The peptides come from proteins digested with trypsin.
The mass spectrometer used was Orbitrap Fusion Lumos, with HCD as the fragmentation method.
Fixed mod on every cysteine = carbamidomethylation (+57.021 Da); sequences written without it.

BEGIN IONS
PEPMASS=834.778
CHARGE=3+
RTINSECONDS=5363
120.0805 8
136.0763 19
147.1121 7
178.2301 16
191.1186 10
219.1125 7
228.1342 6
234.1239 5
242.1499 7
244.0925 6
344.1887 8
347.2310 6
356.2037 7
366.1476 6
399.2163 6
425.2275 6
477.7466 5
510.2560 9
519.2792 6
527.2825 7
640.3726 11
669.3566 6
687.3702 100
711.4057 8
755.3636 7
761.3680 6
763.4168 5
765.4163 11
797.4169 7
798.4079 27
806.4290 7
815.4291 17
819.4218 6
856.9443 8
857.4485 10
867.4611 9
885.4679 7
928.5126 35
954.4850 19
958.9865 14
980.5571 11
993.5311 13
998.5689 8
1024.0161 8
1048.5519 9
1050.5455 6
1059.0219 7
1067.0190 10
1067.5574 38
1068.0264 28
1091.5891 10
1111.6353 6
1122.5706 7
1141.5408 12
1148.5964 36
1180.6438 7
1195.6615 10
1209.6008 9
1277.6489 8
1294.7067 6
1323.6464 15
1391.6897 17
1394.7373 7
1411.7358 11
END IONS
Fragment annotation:
y1: 147.1121
y3: 347.2310
y5: 519.2792
y7: 687.3702
y7(2+): 344.1887
y8: 815.4291
y9: 928.5126
y10: 1091.5891
y11: 1148.5964
y12: 1277.6489
y13: 1391.6897
b5: 527.2825
b6: 640.3726
b7: 711.4057
b9: 885.4679
b10: 998.5689
b11: 1111.6353
b14: 1411.7358
y7-18: 669.3566
y8-18: 797.4169
y8-17: 798.4079
y8-18(2+): 399.2163
b5-17: 510.2560
b9-18: 867.4611
b10-18: 980.5571
b14-17: 1394.7373
int LN: 228.1342
int LQ: 242.1499
int NE: 244.0925
imm Y: 136.0763
Peptide matches:
1) QEGLVIASSLLNEGYLQPAGDLSK	high, 99%
Modifications: none | Molecular formula: C110H180N28O38 | Calculated mass: 2501.3013 Da | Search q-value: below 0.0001 | Measured neutral mass: 2501.312 Da